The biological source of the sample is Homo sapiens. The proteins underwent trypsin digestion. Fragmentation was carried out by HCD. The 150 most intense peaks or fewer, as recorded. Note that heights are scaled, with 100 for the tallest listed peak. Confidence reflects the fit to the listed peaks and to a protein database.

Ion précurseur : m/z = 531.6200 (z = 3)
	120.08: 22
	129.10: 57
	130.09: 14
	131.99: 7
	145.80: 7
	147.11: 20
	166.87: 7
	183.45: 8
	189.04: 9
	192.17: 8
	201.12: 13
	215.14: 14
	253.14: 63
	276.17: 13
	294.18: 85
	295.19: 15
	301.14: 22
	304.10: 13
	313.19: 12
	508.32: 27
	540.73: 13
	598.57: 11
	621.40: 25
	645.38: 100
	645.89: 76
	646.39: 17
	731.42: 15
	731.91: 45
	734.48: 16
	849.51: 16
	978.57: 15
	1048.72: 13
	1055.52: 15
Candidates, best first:
1. MGDPSKQDILTIFK 99%
PTMs: none
Molecular formula: C71H117N17O22S
Calculated mass: 1591.8280 Da
Bonds covered: 7 of 13
Protein: ADP-ribosylation factor GTPase-activating protein 3 (ARFGAP3, Q9NP61)
Location: 1-14
Precursor neutral mass: 1591.838 Da
Order not shown by the fragments: M1-D3, P4-Q7, T11-I12
Peak identities: 120.08: immonium F; 129.10: y1-H2O; 130.09: y1-NH3; 147.11: y1; 215.14: int LT; 276.17: y2-H2O; 294.18: y2; 295.19: y2 isotope; 304.10: b3; 313.19: int PSK; 508.32: y4; 621.40: y5; 645.38: y11 2+; 645.89: y11 2+ isotope; 646.39: y11 2+ 2nd isotope; 734.48: y6; 849.51: y7